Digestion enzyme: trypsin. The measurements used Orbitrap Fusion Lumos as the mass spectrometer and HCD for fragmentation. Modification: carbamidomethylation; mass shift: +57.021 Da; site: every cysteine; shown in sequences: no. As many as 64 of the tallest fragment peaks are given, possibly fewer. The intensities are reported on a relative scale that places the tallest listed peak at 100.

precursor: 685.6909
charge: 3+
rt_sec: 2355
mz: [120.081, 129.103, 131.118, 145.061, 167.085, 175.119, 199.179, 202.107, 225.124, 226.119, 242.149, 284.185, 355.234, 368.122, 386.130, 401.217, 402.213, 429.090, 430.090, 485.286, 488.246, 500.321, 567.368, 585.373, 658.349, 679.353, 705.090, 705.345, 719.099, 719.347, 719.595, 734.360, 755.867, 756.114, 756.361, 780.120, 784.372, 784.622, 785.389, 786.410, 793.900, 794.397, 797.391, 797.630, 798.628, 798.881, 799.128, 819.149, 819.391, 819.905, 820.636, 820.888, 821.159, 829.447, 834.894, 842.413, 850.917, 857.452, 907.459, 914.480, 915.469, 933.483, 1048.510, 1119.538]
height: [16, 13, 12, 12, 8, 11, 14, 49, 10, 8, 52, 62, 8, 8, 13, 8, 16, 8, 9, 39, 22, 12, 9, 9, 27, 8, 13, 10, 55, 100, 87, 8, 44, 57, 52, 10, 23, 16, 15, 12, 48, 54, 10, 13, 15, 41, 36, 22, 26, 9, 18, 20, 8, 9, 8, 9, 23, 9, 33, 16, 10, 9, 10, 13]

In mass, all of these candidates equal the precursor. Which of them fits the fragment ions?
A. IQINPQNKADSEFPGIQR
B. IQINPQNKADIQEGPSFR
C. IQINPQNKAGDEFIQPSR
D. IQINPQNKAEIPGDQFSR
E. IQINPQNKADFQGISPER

The answer is E, IQINPQNKADFQGISPER.

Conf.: 99%
Peaks accounted for: y1 at 175.119 | y3 at 401.217 | y4 at 488.246 | y6 at 658.349 | y7 at 786.410 | y8 at 933.483 | y9 at 1048.510 | y10 at 1119.538 | y14++ at 793.900 | y15++ at 850.917 | y16++ at 907.459 | b2 at 242.149 | b3 at 355.234 | y8-H2O at 915.469 | y14-NH3++ at 785.389 | y15-NH3++ at 842.413 | b2-NH3 at 225.124 | b13-NH3++ at 719.347 | imm(F) at 120.081 | y14++ 13C at 794.397